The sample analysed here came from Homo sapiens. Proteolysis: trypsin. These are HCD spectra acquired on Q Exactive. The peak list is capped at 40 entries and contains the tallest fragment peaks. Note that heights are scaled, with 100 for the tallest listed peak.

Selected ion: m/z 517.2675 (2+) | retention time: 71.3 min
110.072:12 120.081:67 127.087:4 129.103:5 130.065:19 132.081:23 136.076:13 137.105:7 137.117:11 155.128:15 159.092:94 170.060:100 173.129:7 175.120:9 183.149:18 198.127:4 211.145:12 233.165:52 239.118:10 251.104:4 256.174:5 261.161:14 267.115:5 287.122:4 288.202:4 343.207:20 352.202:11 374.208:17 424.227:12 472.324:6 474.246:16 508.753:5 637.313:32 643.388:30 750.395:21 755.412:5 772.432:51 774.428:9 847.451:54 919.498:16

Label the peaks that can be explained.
{"y1": 155.128, "y2": 256.174, "y3": 343.207, "y4": 474.246, "y5": 637.313, "y6": 750.395, "y7": 847.451, "y7++": 424.227, "y1-H2O": 137.117, "precursor-NH3++": 508.753, "int PLY": 374.208, "imm. Y": 136.076, "imm. W": 159.092}

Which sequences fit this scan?
WPLYMSTK(+8.01)
How sure: almost certain

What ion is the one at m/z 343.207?
The peak at m/z 343.207 comes from y3, that is, the last 3 residues (STK), charge 1+.

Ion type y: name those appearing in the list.
y1, y2, y3, y4, y5, y6 and y7.

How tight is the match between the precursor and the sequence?
The error is +1.0 ppm, given a calculated m/z of 517.2670.